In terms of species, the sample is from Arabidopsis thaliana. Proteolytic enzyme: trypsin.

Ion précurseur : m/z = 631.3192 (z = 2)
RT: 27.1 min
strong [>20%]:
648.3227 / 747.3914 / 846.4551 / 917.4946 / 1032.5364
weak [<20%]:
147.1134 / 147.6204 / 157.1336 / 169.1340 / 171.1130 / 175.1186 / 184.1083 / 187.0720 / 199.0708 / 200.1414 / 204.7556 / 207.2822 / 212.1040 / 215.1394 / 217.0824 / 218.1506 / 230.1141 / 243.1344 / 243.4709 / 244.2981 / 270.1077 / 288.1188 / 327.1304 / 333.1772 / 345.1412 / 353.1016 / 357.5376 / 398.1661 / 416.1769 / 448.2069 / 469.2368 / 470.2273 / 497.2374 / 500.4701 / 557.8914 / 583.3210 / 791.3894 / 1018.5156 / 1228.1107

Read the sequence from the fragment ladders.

The precursor ion (m/z 631.3192, charge 2+) has a neutral mass of 1260.624 Da.

y series, C-terminal end first, starting from the mass of water plus a proton (19.018):
y1 147.1134: +128.0956 = K
y2 218.1506: +71.0372 = A
y3 333.1772: +115.0266 = D
y4 448.2069: +115.0297 = D
y6 648.3227: +200.1158 = perhaps L/I + S, or T + V (order unknown)
y7 747.3914: +99.0687 = V
y8 846.4551: +99.0637 = V
y9 917.4946: +71.0395 = A
Taking the last y ion from MH+ leaves 344.14 = a gap (residues unknown)

We read the b series from the N-terminus, starting from a proton (1.007):
b(n) 230.1141: +229.1068 = perhaps Q + T (order unknown)
b(n) 345.1412: +115.0271 = D
b(n) 416.1769: +71.0357 = A

Combined: [229.1068]DAVV[200.1158]DDAK. These steps give only the mass of each gap.

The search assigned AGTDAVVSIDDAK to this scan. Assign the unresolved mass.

AGT accounts for the 229.1068 gap (calc. 229.106).
SI accounts for the 200.1158 gap (calc. 200.116).
Its calculated mass is 1260.620 Da, and the precursor gives 1260.624.

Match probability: 99%
Peak labels: 147.1134 (y1), 171.1130 (int(AV)), 187.0720 (int(DA)), 199.0708 (int(TD-H2O)), 200.1414 (y2-H2O), 212.1040 (b3-H2O), 217.0824 (int(TD)), 218.1506 (y2), 230.1141 (b3), 270.1077 (int(TDA-H2O)), 288.1188 (int(TDA)), 327.1304 (b4-H2O), 333.1772 (y3), 345.1412 (b4), 398.1661 (b5-H2O), 416.1769 (b5), 448.2069 (y4), 497.2374 (b6-H2O), 648.3227 (y6), 747.3914 (y7), 846.4551 (y8), 917.4946 (y9)